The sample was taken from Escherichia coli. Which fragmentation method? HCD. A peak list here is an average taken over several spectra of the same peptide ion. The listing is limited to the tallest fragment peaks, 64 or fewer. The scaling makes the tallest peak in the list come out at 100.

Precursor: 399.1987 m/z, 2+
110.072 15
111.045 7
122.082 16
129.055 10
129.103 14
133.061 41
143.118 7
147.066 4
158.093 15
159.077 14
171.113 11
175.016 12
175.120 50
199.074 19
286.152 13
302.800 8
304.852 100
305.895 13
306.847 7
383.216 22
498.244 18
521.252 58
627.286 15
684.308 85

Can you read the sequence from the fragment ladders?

Precursor: m/z 399.1987; charge: 2+; neutral mass: 796.383 Da.

With water plus a proton (19.018) as the starting point, the y ladder from the C-terminus reads:
y1 175.120: +156.102 = R
y3 383.216: +208.096 = a gap that could be A + H
y4 498.244: +115.028 = D
y5 627.286: +129.042 = E
y6 684.308: +57.022 = G
Step from the final y ion to the whole peptide (MH+): 113.08 = L/I

Together the steps give LGED(208.096 Da)R, with each open stretch written as its mass. Any L could be I.

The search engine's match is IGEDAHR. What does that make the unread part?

208.096: AH, 208.096 by calculation
Calculated mass 796.383 Da; observed 796.383 Da.

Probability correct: 99%
Ions assigned: 175.120 [y1], 383.216 [y3], 498.244 [y4], 627.286 [y5], 684.308 [y6], 171.113 [b2], 158.093 [y1-NH3], 143.118 [a2], 110.072 [imm. H]